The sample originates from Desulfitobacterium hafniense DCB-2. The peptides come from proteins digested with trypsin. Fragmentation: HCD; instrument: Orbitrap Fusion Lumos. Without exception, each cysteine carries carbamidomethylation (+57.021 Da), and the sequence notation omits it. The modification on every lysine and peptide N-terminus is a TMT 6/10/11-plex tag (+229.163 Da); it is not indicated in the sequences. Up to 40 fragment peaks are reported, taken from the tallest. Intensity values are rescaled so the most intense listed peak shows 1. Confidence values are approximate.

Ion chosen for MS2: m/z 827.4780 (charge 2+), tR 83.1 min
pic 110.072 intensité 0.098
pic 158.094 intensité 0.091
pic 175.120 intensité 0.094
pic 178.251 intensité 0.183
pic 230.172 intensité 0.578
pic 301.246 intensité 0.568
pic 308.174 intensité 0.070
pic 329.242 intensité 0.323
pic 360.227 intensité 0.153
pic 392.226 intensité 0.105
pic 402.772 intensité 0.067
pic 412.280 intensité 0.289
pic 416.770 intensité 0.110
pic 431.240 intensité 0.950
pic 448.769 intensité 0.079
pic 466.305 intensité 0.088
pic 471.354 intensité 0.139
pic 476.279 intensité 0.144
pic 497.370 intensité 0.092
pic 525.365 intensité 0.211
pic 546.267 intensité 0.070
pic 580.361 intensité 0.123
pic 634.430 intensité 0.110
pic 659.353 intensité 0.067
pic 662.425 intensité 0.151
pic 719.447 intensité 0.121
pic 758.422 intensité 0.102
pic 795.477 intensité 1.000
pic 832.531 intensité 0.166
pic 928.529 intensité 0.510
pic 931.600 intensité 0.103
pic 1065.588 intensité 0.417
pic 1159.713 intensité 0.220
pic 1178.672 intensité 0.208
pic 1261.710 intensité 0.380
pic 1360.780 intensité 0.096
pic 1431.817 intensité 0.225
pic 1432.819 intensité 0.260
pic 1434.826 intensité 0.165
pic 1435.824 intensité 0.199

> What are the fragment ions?
y1+ +R 175.12, y4+ +AQG 431.24, y5+ +D 546.27, y6+ +L 659.35, y7+ +V 758.42, y9+ +GL 928.53, y10+ +H 1065.59, y11+ +I 1178.67, b1+ +V 329.24, b2+ +M[+15.9949] 476.28, b6++ 448.77, y1-NH3+ 158.09, y12-CH4SO+ 1261.71, b2-CH4SO+ 412.28, b3-CH4SO+ 525.37, b4-CH4SO+ 662.43, b5-CH4SO+ 719.45, b6-CH4SO+ 832.53, b7-CH4SO+ 931.60, b9-CH4SO+ 1159.71, a1+ 301.25, precursor-CH4SO++ 795.48, internal IHG 308.17, imm(H) 110.07, tag ion 230.17

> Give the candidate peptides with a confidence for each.
VM[+15.9949]IHGLVLDAQGR
Posterior probability: 99%